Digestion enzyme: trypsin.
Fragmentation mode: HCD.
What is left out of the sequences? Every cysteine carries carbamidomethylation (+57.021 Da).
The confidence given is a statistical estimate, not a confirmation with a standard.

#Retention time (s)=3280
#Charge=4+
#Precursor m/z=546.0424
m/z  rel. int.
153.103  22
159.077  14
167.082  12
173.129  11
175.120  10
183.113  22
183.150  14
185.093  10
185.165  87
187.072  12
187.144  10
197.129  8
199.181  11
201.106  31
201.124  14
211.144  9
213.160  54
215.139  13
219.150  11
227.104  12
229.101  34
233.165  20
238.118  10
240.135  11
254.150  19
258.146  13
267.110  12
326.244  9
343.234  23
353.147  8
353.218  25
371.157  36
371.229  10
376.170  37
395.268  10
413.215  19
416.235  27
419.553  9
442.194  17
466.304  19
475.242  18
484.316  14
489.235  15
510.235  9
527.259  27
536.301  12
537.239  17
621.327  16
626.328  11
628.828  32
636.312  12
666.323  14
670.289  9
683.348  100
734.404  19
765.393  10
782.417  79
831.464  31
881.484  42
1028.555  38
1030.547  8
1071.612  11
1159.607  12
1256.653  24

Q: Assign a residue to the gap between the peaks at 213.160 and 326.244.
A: Observed difference: 113.084. Matching residue: leucine or isoleucine (L/I). Residue mass: 113.084.

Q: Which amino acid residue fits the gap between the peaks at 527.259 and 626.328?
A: Measured gap 99.069 versus residue mass 99.068: a match to valine (V).

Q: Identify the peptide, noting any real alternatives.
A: VIISAPSADAPMFVVGVNHEK
How sure: 0.99

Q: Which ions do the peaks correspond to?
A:
159.077: internal-SA
167.082: internal-PS-18
173.129: internal-IS-28
183.113: internal-IS-18
185.093: internal-PS
185.165: a2
187.072: internal-AD
201.106: internal-PM-28
201.124: internal-IS
213.160: b2
229.101: internal-PM
258.146: y2-18
267.110: internal-HE
326.244: b3
371.157: internal-PSAD
376.170: internal-PMF
395.268: b4-18
413.215: y3
419.553: y11^3
442.194: internal-PSADA
466.304: b5-18
475.242: internal-PMFV
484.316: b5
510.235: y4-17
527.259: y4
626.328: y5
628.828: y11^2
666.323: y6-17
683.348: y6
765.393: y7-17
782.417: y7
881.484: y8
1028.555: y9
1159.607: y10
1256.653: y11

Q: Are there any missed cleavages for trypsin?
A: There are none.

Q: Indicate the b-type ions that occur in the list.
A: b2, b3 and b5.